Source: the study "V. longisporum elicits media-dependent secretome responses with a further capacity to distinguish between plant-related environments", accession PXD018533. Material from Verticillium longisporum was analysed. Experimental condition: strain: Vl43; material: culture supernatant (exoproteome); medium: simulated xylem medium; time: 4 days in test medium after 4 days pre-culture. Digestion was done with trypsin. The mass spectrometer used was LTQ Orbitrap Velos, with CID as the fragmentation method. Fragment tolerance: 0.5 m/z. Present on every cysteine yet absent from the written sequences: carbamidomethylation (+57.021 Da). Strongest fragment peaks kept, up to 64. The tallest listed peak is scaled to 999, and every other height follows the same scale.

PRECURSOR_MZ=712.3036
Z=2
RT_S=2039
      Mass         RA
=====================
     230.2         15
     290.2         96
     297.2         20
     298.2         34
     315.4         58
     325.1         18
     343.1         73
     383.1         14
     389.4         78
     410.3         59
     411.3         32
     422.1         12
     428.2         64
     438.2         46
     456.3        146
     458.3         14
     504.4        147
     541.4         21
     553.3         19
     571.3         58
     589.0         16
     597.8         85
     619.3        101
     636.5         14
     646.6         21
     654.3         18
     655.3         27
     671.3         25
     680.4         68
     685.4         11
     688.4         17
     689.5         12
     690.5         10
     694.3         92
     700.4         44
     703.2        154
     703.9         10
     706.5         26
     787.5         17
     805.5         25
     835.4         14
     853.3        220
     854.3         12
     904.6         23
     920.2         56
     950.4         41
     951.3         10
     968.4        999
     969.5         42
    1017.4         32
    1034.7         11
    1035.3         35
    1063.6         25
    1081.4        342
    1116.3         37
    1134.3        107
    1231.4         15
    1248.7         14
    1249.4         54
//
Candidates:
1. GGDLLDM(+15.99)SDDVDR (0.99)
Chemical formula: C55H90N16O26S
Monoisotopic mass: 1422.5933 Da
Bonds covered: 11 of 12
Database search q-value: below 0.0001
Order not shown by the fragments: none
What each peak is: 968.4 -> y8, 1081.4 -> y9, 853.3 -> y7, 703.2 -> precursor-H2O++, 504.4 -> y4, 456.3 -> b5, 1134.3 -> b11, 619.3 -> y5, 290.2 -> y2, 597.8 -> y10++, 389.4 -> y3, 343.1 -> b4, 428.2 -> a5, 571.3 -> b6, 315.4 -> a4, 1249.4 -> b12, 438.2 -> b5-H2O, 700.4 -> b7-H2O, 969.5 -> y8 isotope, 950.4 -> y8-H2O, 1035.3 -> b10, 1017.4 -> b10-H2O, 655.3 -> y11++, 706.5 -> y6, 805.5 -> b8, 1063.6 -> y9-H2O, 541.4 -> y9++, 854.3 -> y7 isotope